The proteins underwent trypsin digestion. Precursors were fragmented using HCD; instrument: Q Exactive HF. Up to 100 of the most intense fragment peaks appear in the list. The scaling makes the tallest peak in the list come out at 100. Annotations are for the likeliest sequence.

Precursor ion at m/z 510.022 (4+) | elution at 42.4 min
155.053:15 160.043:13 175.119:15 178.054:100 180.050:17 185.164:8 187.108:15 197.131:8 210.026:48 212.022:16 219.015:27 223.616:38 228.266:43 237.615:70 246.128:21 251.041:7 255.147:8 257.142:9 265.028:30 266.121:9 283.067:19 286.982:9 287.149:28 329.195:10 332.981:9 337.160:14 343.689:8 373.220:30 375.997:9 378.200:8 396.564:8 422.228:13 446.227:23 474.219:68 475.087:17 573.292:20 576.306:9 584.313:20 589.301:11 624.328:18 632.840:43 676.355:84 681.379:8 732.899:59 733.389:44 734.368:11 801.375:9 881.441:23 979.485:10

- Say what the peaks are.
  175.12 (y1 +R), 373.22 (y3 +TP), 589.30 (y5 +TD), 801.38 (y7 +PD), 584.31 (y10^2 +PLR), 632.84 (y11^2 +P), 422.23 (y11^3), 676.36 (y12^2 +S), 732.90 (y13^2 +I), 337.16 (b4), 474.22 (b5 +H), 237.62 (b5^2), 573.29 (b6 +V), 287.15 (b6^2), 343.69 (b7^2 +I), 255.15 (y2-NH3), 624.33 (y11-NH3^2), 378.20 (b8-H2O^2), 446.23 (a5)

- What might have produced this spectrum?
  HAAGHVISPPLRPDTDTPR 99%

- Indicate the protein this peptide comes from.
  dihydropyrimidinase (LOC112467253, A0A6J1RA30, Temnothorax curvispinosus), residues 286 to 304 (other genes whose proteins hold it: 1).